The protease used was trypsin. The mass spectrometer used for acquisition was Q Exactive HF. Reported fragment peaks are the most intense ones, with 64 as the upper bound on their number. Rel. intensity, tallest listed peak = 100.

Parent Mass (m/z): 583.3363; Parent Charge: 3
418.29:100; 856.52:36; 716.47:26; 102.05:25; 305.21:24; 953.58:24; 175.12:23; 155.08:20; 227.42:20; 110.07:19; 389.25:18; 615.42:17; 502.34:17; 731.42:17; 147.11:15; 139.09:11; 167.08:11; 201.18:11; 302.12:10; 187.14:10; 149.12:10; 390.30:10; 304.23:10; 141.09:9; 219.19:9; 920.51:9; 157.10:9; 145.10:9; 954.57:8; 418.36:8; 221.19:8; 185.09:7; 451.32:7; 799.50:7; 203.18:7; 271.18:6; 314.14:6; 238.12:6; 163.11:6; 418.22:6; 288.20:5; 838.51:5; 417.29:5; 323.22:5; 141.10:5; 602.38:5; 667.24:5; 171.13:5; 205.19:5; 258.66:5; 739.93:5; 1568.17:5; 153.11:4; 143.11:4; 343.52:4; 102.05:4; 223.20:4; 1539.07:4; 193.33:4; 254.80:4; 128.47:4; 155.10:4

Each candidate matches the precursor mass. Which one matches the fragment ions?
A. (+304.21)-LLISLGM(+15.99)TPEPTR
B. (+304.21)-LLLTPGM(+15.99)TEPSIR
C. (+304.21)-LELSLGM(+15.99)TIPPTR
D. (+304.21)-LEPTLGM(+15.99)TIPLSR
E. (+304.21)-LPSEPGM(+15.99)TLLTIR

E, sequence (+304.21)-LPSEPGM(+15.99)TLLTIR. b and y ions that find a matching peak: 2 for A, 3 for B, 2 for C, 2 for D and 10 for E.

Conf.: confident, 99%
Fragment ions:
102.05 immonium E
175.12 y_1
271.18 y_2-NH3
288.20 y_2
302.12 int PGM(+15.99)
314.14 int PSE
389.25 y_3
390.30 a_1
418.29 b_1
502.34 y_4
602.38 b_3
615.42 y_5
716.47 y_6
731.42 b_4
799.50 y_7-CH4SO
856.52 y_8-CH4SO
920.51 y_8